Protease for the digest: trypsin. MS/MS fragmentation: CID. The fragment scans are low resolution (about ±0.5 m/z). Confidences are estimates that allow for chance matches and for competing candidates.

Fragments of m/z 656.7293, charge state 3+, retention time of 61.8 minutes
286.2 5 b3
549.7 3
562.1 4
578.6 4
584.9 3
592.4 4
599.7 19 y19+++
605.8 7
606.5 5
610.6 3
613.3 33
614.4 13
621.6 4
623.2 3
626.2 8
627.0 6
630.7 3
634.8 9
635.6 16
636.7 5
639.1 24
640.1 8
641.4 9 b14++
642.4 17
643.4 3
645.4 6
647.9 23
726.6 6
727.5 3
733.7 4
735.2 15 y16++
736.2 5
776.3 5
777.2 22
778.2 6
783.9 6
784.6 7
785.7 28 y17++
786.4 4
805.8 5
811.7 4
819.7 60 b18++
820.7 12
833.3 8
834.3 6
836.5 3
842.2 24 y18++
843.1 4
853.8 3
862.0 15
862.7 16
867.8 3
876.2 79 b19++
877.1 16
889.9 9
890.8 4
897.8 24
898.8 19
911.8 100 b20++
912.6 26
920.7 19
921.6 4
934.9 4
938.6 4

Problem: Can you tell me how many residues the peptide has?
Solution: Its length is 21 residues.

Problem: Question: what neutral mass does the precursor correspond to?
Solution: In daltons, 1967.166, from (m/z − 1.00728) × 3.

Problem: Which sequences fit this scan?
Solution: TALITGGGRGIGRATALALAK, 99%

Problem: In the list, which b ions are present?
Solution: b3, b14, b18, b19 and b20.